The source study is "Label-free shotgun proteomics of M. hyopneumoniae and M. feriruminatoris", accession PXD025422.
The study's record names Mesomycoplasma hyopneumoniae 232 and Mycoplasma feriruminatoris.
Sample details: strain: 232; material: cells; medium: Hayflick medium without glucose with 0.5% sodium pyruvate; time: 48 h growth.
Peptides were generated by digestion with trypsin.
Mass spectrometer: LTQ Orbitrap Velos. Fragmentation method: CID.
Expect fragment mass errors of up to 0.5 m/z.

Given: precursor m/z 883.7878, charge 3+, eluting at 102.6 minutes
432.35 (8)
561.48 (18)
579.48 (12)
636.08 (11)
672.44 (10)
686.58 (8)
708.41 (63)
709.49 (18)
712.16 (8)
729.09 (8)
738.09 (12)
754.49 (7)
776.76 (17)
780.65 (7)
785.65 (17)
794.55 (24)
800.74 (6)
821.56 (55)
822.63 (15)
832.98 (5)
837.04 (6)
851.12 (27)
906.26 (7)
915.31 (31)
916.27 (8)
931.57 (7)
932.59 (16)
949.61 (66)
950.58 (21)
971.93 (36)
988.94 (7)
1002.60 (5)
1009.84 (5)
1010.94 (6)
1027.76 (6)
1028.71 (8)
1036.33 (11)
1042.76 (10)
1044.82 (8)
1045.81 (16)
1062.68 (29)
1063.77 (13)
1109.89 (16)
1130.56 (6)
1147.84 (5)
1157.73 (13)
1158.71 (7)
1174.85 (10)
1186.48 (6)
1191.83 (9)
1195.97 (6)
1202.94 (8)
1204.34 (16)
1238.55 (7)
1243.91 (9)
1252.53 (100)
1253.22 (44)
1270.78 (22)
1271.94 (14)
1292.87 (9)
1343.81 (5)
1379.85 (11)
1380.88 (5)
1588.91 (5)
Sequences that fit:
1. IEISDQKVEDISTEIQIFEEGVK (0.99)
Elemental formula: C116H189N27O43
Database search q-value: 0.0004
What each peak is: {"y4": 432.35, "y5": 561.48, "b10++": 579.48, "b11++": 636.08, "b6": 686.58, "y6": 708.41, "y6 isotope": 709.49, "y13-H2O++": 738.09, "b14-H2O++": 785.65, "b14++": 794.55, "y7": 821.56, "y7 isotope": 822.63, "b15++": 851.12, "b16-H2O++": 906.26, "b16++": 915.31, "y8-H2O": 931.57, "y8-NH3": 932.59, "y8": 949.61, "y8 isotope": 950.58, "b17++": 971.93, "b18-H2O++": 1036.33, "b9": 1042.76, "y9": 1062.68, "y9 isotope": 1063.77, "b19++": 1109.89, "y20++": 1147.84, "b10": 1157.73, "b10 isotope": 1158.71, "y10": 1191.83, "b21++": 1202.94, "y21++": 1204.34, "b22++": 1252.53, "b11": 1270.78, "b11 isotope": 1271.94, "y11": 1292.87, "y12": 1379.85, "y12 isotope": 1380.88}